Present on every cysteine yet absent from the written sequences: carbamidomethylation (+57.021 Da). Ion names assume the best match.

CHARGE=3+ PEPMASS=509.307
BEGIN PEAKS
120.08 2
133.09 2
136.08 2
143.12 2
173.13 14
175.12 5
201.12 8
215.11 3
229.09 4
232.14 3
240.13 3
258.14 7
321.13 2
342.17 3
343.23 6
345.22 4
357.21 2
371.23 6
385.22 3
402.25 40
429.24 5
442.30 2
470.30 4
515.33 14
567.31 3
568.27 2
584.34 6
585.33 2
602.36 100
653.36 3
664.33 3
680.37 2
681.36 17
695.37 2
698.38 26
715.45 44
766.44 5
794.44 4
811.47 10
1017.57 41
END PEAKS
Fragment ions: y6 = 602.36; y7 = 715.45; y4 = 402.25; b7 = 698.38; b7-17 = 681.36; a2 = 173.13; y5 = 515.33; b8 = 811.47; b2 = 201.12; b3 = 258.14; b6 = 584.34; b4 = 371.23; a4 = 343.23; y1 = 175.12; NN internal = 229.09; b5 = 470.30; y3 = 345.22; b8-17 = 794.44; y2 = 232.14; b3-18 = 240.13; NNL internal = 342.17; y4-17 = 385.22; y2-17 = 215.11; b6-17 = 567.31; SGLV internal = 357.21; b7-18 = 680.37; a5 = 442.30; y6-17 = 585.33
Peptide candidates:
1. LSGLVNNLISIGLGR: 0.99
Mods: none
Molecular formula: C67H120N20O20
Calculated monoisotopic mass: 1524.8988 Da
Cleavages seen: 13 of 14
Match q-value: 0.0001
Observed mass: 1524.899 Da

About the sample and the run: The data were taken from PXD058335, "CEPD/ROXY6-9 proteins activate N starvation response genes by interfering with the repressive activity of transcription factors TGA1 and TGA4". The origin of the sample is Arabidopsis thaliana. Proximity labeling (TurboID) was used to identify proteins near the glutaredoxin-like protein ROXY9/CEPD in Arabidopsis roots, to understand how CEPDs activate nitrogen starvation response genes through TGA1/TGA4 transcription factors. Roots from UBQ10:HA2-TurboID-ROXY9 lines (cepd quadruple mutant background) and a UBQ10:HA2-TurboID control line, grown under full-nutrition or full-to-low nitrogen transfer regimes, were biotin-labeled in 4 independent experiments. Recorded for this sample: strain: Col-0; material: root; treatment: biotin 150 µM, 1 h; extract: streptavidin pull-down of biotinylated proteins. The proteins underwent trypsin digestion. The instrument in this experiment was Q Exactive HF. Processing: isotope clusters collapsed and converted to charge 1; other peaks left as measured.